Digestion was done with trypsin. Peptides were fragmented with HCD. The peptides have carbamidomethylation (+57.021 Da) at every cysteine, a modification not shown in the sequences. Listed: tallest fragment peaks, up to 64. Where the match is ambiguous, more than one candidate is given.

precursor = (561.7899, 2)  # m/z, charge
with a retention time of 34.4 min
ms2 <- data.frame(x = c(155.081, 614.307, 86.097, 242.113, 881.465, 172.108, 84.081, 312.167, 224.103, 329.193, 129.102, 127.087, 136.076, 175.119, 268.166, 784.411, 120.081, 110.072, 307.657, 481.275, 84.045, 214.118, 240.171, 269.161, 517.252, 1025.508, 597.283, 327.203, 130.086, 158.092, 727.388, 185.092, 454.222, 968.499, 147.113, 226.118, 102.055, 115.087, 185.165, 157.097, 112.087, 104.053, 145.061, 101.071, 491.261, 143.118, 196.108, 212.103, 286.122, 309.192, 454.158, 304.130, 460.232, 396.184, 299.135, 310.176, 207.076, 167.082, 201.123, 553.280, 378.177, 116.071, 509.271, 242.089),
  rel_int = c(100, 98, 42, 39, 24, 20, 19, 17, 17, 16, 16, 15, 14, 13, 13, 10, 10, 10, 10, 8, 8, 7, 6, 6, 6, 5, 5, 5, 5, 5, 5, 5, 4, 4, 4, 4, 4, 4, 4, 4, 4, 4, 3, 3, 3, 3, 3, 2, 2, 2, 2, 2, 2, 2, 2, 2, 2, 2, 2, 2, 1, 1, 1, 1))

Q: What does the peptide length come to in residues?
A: 12 amino acid residues.

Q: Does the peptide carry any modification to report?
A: No, nothing to report.

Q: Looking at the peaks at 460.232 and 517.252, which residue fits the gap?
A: The gap amounts to 57.020; the matching residue is glycine (G) at residue mass 57.021.

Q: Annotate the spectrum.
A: y1 (175.119) | y3 (329.193) | y4 (460.232) | y5 (517.252) | y6 (614.307) | y6^2+ (307.657) | y7 (727.388) | y8 (784.411) | y9 (881.465) | y10 (968.499) | y11 (1025.508) | b2 (155.081) | b3 (242.113) | b5 (396.184) | b6 (509.271) | y1-17 (158.092) | y3-17 (312.167) | y6-17 (597.283) | b3-18 (224.103) | b5-18 (378.177) | b6-18 (491.261) | a2 (127.087) | a3 (214.118) | a6 (481.275) | prec-17^2+ (553.280) | int(GS) (145.061) | int(SP-28) (157.097) | int(SP-18) (167.082) | int(SP) (185.092) | int(PGL) (268.166) | int(PGM) (286.122) | int(GSPG) (299.135) | imm. L/I (86.097) | imm. M (104.053) | imm. R-17 (112.087)

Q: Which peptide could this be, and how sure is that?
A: PGSPGLPGMPGR (0.99)

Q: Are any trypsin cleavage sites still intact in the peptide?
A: No missed cleavages.

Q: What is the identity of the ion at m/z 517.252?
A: m/z 517.252 = y5; the last 5 residues (GMPGR), charge 1+.